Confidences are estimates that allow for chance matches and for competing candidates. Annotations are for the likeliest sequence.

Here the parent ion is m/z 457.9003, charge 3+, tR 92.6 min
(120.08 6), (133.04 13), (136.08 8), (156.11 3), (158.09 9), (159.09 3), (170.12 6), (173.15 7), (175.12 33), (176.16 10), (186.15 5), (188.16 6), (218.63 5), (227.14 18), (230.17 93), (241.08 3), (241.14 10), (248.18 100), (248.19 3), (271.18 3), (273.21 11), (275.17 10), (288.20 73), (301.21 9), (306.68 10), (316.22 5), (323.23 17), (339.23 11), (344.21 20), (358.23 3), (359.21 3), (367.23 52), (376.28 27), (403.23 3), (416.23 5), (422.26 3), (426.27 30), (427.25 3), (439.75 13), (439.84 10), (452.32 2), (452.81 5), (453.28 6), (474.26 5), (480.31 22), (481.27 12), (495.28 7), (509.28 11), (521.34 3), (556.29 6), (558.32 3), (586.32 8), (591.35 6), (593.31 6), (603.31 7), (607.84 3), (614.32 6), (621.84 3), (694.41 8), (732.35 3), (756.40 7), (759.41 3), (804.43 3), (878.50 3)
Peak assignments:
175.12  y1
288.20  y2
403.23  y3
474.26  y4
603.31  y5
732.35  y6
367.23  b1
480.31  b2
158.09  y1-NH3
271.18  y2-NH3
339.23  a1
452.32  a2
133.04  immonium C(cam)
230.17  intact tag
Assignment: (+229.16)-HLC(+57.02)EEADIR (99%)
Precursor mass error: -1.8 ppm | Bond coverage: 8 of 8 | From protein: Neurofibromin (NF1, P21359) | Taxon: Homo sapiens | Neutral mass: 1370.679 Da | Order not shown by the fragments: none

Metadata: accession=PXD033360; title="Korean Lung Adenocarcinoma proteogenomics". Organism(s): Homo sapiens. enzyme=trypsin. Spectra from Q Exactive, fragmentation method HCD.